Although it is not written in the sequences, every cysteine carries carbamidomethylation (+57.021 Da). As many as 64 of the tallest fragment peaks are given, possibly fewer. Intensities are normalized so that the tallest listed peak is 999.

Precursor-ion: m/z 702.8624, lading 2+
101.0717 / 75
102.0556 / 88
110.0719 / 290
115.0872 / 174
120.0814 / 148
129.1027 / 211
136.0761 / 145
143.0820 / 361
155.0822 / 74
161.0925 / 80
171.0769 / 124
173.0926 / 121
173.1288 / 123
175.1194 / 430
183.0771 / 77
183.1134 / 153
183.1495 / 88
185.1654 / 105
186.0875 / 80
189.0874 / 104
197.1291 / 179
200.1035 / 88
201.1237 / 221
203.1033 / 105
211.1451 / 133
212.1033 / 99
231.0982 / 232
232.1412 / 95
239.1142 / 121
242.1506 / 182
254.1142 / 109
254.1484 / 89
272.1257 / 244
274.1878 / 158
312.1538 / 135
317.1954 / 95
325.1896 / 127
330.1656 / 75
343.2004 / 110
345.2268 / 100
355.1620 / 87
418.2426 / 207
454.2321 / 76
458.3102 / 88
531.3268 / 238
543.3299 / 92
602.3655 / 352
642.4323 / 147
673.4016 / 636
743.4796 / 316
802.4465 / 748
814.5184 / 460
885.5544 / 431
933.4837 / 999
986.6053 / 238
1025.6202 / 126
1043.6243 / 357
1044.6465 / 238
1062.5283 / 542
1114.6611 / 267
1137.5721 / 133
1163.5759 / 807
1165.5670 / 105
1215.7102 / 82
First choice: AAVTEMEAALTAAR 99%
PTMs: none | Formula: C58H101N17O21S | Calculated monoisotopic mass: 1403.7079 Da | Error: +1.7 ppm | Share of listed intensity explained: 57% | Cleavages seen: 11 of 13 | Precursor neutral mass: 1403.710 Da
Labelled peaks: {"175.1194": "y1", "317.1954": "y3", "418.2426": "y4", "531.3268": "y5", "602.3655": "y6", "673.4016": "y7", "802.4465": "y8", "933.4837": "y9", "1062.5283": "y10", "1163.5759": "y11", "143.0820": "b2", "242.1506": "b3", "343.2004": "b4", "325.1896": "b4-H2O", "454.2321": "b5-H2O", "115.0872": "a2", "155.0822": "int. TA-H2O", "173.0926": "int. TA", "173.1288": "int. VT-CO", "183.1134": "int. VT-H2O", "201.1237": "int. VT", "203.1033": "int. TE-CO", "231.0982": "int. TE", "254.1142": "int. EAA-H2O", "272.1257": "int. EAA", "312.1538": "int. VTE-H2O", "330.1656": "int. VTE", "102.0556": "Imm-E"}

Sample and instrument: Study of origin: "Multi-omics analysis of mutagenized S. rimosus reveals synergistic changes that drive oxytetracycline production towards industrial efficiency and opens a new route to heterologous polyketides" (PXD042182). Sample organism: Streptomyces rimosus subsp. rimosus. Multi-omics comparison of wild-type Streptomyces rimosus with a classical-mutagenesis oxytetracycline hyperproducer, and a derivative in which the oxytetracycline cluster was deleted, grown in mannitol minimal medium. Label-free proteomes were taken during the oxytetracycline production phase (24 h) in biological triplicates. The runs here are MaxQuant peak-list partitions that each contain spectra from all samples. Sample conditions: material: cells. The digest was prepared with trypsin. The instrument was Q Exactive HF. Peaks come from MaxQuant's processed lists, in which most multiply charged fragments are given as 1+.